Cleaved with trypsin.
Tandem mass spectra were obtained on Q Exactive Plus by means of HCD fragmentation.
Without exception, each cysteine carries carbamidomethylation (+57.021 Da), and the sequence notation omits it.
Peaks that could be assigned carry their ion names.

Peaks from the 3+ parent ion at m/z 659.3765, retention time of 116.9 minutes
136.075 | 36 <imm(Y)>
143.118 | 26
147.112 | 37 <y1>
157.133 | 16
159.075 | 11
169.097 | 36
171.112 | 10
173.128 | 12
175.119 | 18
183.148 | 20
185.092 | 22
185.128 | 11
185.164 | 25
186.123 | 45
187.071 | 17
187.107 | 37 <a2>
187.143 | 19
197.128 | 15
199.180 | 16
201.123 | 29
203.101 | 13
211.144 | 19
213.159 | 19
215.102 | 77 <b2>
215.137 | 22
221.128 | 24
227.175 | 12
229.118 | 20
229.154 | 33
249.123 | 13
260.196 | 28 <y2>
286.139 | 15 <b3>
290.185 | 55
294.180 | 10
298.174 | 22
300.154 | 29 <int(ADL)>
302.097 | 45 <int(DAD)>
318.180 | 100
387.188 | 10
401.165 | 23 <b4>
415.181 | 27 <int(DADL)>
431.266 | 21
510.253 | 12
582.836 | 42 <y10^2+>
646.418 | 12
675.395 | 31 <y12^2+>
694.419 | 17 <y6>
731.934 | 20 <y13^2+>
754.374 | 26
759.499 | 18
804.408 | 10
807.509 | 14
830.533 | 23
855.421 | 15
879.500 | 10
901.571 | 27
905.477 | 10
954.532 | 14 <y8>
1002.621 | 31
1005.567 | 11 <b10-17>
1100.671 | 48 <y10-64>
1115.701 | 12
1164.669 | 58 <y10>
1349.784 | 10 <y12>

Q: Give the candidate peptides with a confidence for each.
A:
  VDADLIGKPLM(ox)LTAYVLK, probability 99%
Further peaks fit a co-eluting peptide: TTLTAALTTILAK, charge 2, m/z 659.40; its peaks: 203.101: b2 | 759.499: y7 | 830.533: y8 | 901.571: y9 | 1002.621: y10 | 1115.701: y11